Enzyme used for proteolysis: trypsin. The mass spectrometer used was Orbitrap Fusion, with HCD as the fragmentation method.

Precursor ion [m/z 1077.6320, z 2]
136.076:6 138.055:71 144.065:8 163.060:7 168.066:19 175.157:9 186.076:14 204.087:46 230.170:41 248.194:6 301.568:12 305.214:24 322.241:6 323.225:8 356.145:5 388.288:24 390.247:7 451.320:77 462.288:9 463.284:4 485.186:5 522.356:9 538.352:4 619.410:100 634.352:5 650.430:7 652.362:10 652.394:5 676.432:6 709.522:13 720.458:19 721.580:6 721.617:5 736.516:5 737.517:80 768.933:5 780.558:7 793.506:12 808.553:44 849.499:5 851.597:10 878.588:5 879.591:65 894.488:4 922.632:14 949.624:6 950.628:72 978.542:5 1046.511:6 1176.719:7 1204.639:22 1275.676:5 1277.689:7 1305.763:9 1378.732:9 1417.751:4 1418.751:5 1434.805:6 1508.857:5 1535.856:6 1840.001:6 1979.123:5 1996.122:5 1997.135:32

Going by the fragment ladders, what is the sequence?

Converting the precursor at m/z 1077.6320 (2+) to neutral mass gives 2153.249 Da.

We read the y series from the C-terminus, starting from water plus a proton (19.018):
y1 451.320: +432.302 = K(+304.21)
y2 522.356: +71.036 = A
y3 619.410: +97.054 = P
y4 720.458: +101.048 = T
y5 849.499: +129.041 = E
y6 978.542: +129.043 = E
y8 1204.639: +226.097 = maybe E + P; order not shown
y9 1275.676: +71.037 = A
y11 1417.751: +142.075 = maybe A + A
Last y ion to whole peptide (MH+): 736.51 = K(+304.21) with the terminal +304.21

For the b series, read from the N-terminus and start from a proton (1.007):
b1 737.517: +736.510 = K(+304.21) with the terminal +304.21
b2 808.553: +71.036 = A
b3 879.591: +71.038 = A
b4 950.628: +71.037 = A
b6 1176.719: +226.091 = maybe E + P; order not shown
b7 1305.763: +129.044 = E
b8 1434.805: +129.042 = E
b9 1535.856: +101.051 = T
Difference between MH+ less water and the last b ion: 600.39 = an unread stretch

So far the sequence reads (+304.21)-K(+304.21)AAA(226.091 Da)EETPAK(+304.21), with masses in place of the unread parts.

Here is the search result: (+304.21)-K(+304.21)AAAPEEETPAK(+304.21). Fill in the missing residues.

226.091: PE, 226.095 by calculation
Calculated mass 2153.251 Da; observed 2153.249 Da.

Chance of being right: 0.99
Peak assignments:
305.21 → whole tag
356.15 → int(PEE)
451.32 → y1
485.19 → int(PEEE)
522.36 → y2
619.41 → y3
709.52 → a1
720.46 → y4
737.52 → b1
780.56 → a2
808.55 → b2
849.50 → y5
851.60 → a3
879.59 → b3
922.63 → a4
950.63 → b4
978.54 → y6
1176.72 → b6
1204.64 → y8
1275.68 → y9
1305.76 → b7
1417.75 → y11
1418.75 → y11+i
1434.81 → b8
1535.86 → b9